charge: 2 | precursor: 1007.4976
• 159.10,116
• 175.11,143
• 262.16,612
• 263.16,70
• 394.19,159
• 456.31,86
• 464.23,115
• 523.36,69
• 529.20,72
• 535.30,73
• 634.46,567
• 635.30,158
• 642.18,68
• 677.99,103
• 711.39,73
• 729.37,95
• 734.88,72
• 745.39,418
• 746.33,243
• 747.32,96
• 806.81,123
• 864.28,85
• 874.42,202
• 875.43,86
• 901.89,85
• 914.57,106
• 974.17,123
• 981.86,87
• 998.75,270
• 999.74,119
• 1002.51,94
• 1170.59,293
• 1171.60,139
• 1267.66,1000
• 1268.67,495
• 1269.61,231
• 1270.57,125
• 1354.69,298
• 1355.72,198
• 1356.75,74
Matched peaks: 175.11 = y1, 262.16 = y2, 464.23 = y4, 535.30 = y5, 745.39 = y7, 874.42 = y8, 1002.51 = y9, 1170.59 = y11, 1267.66 = y12, 634.46 = y12^2, 1354.69 = y13, 677.99 = y13^2, 734.88 = y14^2, 864.28 = y17^2, 914.57 = y18^2, 747.32 = b7, 529.20 = b5-18, 642.18 = b6-18, 729.37 = b7-18, 998.75 = precursor-18^2, 746.33 = y7 M+1, 875.43 = y8 M+1, 1171.60 = y11 M+1, 1268.67 = y12 M+1, 1355.72 = y13 M+1
Rank 1: WTDGSLSPPAKEPLASDSR
Estimated confidence: 0.99
Alternatives: -
PTMs: none
Chemical formula: C87H136N24O31
Calculated monoisotopic mass: 2012.9803 Da
Precursor mass error: +0.2 ppm
Matched intensity: 78%
Backbone bonds with an ion: 13 of 18
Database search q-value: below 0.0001
Source protein: Rho guanine nucleotide exchange factor 11 (ARHGEF11, O15085)
Protein positions: 1474-1492
Observed mass: 2012.981 Da

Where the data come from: The sample was obtained from Homo sapiens. The sample: strain: HEK; material: cell lysate; extract: GFP-Trap immunoprecipitation, on-bead trypsin/LysC digest; time: 2 days after transfection. Proteolysis was carried out with trypsin. Instrument: Orbitrap Fusion, HCD. Low-resolution MS/MS; allow 0.5 m/z on fragment masses.